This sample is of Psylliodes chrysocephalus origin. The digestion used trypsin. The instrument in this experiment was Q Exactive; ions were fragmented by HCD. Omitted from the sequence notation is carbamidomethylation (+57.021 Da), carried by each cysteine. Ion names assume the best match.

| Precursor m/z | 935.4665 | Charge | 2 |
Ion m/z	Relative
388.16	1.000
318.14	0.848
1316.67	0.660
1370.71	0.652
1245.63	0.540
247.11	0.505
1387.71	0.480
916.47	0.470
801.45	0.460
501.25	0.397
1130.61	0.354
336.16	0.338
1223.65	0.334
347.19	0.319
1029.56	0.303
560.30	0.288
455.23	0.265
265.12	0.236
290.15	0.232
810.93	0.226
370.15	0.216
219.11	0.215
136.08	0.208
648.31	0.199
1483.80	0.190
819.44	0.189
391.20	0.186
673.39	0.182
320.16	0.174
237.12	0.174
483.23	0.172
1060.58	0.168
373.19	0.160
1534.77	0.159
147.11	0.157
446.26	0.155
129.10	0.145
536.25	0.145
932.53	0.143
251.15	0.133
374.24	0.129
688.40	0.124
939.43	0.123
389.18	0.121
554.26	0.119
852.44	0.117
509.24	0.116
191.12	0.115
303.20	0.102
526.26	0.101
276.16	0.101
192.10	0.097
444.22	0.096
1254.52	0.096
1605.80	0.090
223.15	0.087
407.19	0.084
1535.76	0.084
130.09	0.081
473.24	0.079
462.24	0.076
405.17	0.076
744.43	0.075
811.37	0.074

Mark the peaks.
147.11: y1 +K
276.16: y2 +E
347.19: y3 +A
446.26: y4 +V
560.30: y5 +N
673.39: y6 +L
744.43: y7 +A
801.45: y8 +G
916.47: y9 +D
1029.56: y10 +L
1130.61: y11 +T
1245.63: y12 +D
1316.67: y13 +A
1387.71: y14 +A
1534.77: y15 +F
1605.80: y16 +A
265.12: b2 +YT
336.16: b3 +A
483.23: b4 +F
554.26: b5 +A
129.10: y1-H2O
130.09: y1-NH3
247.11: b2-H2O
318.14: b3-H2O
536.25: b5-H2O
237.12: a2
455.23: a4
526.26: a5
191.12: internal AF-CO
219.11: internal AF
290.15: internal AFA
320.16: internal TAF
391.20: internal TAFA
405.17: internal FAAD
136.08: Y immonium

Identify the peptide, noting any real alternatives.
YTAFAADTLDGALNVAEK
Reliability: 99%
Next best: none close
Likely co-fragmented peptide: SYHIFYQIMSGAVAGVK, charge 2, m/z 935.98; its peaks: y3 303.20, y4 374.24, b3 388.16, b4 501.25, b5 648.31, y8 688.40, b6 811.37, y9 819.44, y10 932.53, b7 939.43, y11 1060.58, y12 1223.65, y13 1370.71, y14 1483.80